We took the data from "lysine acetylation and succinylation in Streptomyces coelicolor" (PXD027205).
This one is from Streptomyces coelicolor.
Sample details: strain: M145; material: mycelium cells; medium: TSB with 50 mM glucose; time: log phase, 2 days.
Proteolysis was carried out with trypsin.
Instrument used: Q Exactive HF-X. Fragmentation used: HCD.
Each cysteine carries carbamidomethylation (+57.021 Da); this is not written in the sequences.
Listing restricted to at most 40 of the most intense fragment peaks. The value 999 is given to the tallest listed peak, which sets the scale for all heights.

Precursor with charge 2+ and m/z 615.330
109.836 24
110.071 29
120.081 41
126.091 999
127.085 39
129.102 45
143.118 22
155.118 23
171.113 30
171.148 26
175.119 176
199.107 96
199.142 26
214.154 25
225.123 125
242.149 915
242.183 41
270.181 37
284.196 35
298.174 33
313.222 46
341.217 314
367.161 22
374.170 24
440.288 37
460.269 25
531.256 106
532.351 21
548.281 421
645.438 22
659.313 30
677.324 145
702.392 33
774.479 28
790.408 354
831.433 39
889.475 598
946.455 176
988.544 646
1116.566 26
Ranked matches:
* LK[+42.0106]DELEWVR (fairly high)
PTMs: acetylation on K2; Monoisotopic mass: 1228.6452 Da; Explained intensity: 26%; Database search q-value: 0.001; Protein match: Energy-dependent translational throttle protein EttA (ettA, Q9L244); Protein positions: 259-267; Organism: Streptomyces coelicolor; Residues the ladder does not order: L5-E6, W7-V8
Matched peaks:
109.836 24 ?
110.071 29 ?
120.081 41 ?
126.091 999 Imm-K(ac)-NH3
127.085 39 ?
129.102 45 ?
143.118 22 Imm-K(ac)
155.118 23 ?
171.113 30 ?
171.148 26 ?
175.119 176 y1
199.107 96 ?
199.142 26 ?
214.154 25 ?
225.123 125 ?
242.149 915 ?
242.183 41 ?
270.181 37 ?
284.196 35 b2
298.174 33 ?
313.222 46 ?
341.217 314 ?
367.161 22 ?
374.170 24 ?
440.288 37 ?
460.269 25 y3
531.256 106 ?
532.351 21 ?
548.281 421 ?
645.438 22 ?
659.313 30 ?
677.324 145 ?
702.392 33 y5
774.479 28 ?
790.408 354 ?
831.433 39 y6
889.475 598 ?
946.455 176 y7
988.544 646 ?
1116.566 26 y8